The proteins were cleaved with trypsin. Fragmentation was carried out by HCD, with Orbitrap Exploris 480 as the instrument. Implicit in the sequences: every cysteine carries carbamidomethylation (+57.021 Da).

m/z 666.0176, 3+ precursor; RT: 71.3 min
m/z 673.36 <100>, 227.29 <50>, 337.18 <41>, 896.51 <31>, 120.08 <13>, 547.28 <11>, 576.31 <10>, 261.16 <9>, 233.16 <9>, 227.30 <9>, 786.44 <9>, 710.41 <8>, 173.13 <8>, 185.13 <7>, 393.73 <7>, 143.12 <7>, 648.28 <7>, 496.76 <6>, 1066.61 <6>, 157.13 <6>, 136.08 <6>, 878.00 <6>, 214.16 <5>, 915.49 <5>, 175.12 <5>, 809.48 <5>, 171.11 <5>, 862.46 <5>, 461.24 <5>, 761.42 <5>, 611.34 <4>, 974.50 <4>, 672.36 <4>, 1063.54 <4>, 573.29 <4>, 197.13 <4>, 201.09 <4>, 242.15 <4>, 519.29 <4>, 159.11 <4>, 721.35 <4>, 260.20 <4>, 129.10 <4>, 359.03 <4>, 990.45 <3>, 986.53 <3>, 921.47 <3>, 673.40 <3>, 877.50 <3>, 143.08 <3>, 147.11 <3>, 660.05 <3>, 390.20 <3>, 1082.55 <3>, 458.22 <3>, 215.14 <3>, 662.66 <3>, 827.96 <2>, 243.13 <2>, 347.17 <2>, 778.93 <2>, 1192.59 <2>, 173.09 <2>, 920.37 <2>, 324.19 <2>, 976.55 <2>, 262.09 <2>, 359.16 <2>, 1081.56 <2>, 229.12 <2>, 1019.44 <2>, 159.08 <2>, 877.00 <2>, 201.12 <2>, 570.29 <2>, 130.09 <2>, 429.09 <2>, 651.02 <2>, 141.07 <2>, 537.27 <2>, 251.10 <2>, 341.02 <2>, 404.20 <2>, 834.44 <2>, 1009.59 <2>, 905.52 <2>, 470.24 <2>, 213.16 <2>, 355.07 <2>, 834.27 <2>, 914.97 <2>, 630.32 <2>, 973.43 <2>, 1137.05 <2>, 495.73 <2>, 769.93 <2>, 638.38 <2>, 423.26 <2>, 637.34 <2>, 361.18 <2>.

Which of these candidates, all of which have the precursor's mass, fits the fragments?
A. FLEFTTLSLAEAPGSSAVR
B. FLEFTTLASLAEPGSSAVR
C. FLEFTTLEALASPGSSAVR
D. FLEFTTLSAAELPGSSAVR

D

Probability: 99%
Peak annotations:
F immonium	120.08
internal SA-H2O	141.07
internal AA	143.08
internal AV-CO	143.12
internal SA	159.08
internal AV	171.11
internal AE-CO	173.09
internal LS-CO	173.13
y1	175.12
internal TL-H2O	197.13
internal AE	201.09
internal LS	201.12
internal TL	215.14
a2	233.16
internal LE	243.13
b2	261.16
y7 2+	337.18
internal SAAE	359.16
b3	390.20
y8 2+	393.73
y5	519.29
b4	537.27
y6	576.31
y7	673.36
b6-H2O	721.35
y8	786.44
b7-H2O	834.44
y9	915.49
b8-H2O	921.47
y10	986.53
b10-H2O	1063.54
b10	1081.56
b10 iso1	1082.55
b11-H2O	1192.59